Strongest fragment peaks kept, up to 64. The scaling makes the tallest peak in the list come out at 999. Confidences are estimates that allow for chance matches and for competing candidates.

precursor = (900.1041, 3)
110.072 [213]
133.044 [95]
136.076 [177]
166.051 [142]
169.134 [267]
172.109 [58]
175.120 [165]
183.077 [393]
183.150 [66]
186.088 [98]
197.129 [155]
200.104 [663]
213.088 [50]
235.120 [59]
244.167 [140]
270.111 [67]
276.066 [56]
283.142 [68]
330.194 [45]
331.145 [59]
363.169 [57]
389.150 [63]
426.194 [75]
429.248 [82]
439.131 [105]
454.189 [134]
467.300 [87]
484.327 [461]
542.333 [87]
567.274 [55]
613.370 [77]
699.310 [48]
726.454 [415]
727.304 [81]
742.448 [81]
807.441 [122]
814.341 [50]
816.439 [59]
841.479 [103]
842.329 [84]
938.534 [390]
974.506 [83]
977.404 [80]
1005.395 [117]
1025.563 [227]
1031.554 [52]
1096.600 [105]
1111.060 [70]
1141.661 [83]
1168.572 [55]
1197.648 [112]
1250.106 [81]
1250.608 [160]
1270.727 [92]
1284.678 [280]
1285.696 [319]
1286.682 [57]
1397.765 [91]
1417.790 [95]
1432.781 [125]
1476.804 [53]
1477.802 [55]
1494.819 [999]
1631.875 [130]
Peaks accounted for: y1 175.12, y4 484.33, y5 613.37, y6 726.45, y7 841.48, y8 938.53, y9 1025.56, y10 1096.60, y11 1197.65, y12 1284.68, y13 1397.77, y14 1494.82, y15 1631.88, y15++ 816.44, y18++ 974.51, y20++ 1111.06, y21++ 1168.57, y22++ 1250.11, b2 200.10, b3 363.17, y4-NH3 467.30, y14-H2O 1476.80, y14-NH3 1477.80, y15-H2O++ 807.44, b2-NH3 183.08, b12-NH3++ 699.31, a2 172.11, internal PV-CO 169.13, internal PV 197.13, internal PD 213.09, internal HP 235.12, internal DC[+57.0215] 276.07, internal C[+57.0215]LG 331.15, internal DC[+57.0215]L 389.15, internal YDC[+57.0215] 439.13, internal GC[+57.0215]VH 454.19, imm(H) 110.07, imm(C(cam)) 133.04, imm(Y) 136.08, y22++ 13C 1250.61
Best match: AQYDC[+57.0215]LGC[+57.0215]VHPISTASPDLEPVLR [very high, 99%]
Elemental formula: C116H184N32O38S2
Monoisotopic mass: 2697.2891 Da
Precursor mass error: +0.5 ppm
Bonds covered: 17 of 23
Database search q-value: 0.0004
Protein: Thiol proteinase inhibitor (KNG1, A0A6J2CFX9)
Observed mass: 2697.290 Da
Order taken from the database: A1-Q2, C5-L6, G7-V9, P21-L23

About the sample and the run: The sample under study is from Zalophus californianus. Sample details: material: plasma, undepleted. The proteins were cleaved with trypsin. The instrument was Orbitrap Fusion Lumos.